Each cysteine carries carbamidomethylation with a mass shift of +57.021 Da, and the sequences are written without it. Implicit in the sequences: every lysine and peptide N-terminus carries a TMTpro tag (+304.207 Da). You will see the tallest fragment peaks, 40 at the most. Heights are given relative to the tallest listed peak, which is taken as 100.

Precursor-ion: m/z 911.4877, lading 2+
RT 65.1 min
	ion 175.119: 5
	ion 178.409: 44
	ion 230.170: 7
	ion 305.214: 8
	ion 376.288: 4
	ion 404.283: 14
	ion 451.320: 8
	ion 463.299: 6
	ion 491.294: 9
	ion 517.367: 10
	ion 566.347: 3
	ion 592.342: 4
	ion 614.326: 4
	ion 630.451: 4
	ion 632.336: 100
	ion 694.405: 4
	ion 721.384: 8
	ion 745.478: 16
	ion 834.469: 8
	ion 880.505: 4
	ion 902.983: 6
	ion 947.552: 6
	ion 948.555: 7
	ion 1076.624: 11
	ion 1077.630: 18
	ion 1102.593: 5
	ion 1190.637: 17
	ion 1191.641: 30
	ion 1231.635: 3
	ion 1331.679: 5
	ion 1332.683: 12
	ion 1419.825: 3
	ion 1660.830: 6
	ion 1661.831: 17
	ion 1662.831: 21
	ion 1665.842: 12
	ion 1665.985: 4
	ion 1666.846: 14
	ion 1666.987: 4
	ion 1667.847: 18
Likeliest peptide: WTELLQDPSTATR
Conf.: 0.99
Modified residues: only the fixed ones | Calculated monoisotopic mass: 1820.9593 Da | Precursor error: +0.8 ppm | Intensity explained: 37% | Bonds covered: 7 of 12 | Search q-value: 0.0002 | Source protein: Syntaxin-6 (STX6, O43752) | Species: Homo sapiens
Ion assignments: 175.119 [y1] | 305.214 [tag ion] | 463.299 [a1] | 491.294 [b1] | 592.342 [b2] | 614.326 [y6-H2O] | 632.336 [y6] | 721.384 [b3] | 834.469 [b4] | 947.552 [b5] | 1190.637 [b7] | 1331.679 [y12]

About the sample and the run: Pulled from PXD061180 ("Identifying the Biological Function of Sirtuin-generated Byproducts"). The analysed material came from Homo sapiens. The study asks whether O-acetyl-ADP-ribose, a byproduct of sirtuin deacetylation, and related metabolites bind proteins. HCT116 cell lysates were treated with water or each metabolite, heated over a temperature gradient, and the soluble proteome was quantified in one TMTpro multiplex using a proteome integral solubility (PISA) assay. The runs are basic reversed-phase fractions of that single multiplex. The sample: strain: HCT116; material: cell lysate; extract: soluble fraction after 48-58 °C heat gradient; multiplexed treatments: water control, O-acetyl-ADP-ribose, ADP-ribose, nicotinamide, NAD, AMP (1 mM each). Protease used: trypsin. Acquired on Orbitrap Fusion Lumos with HCD.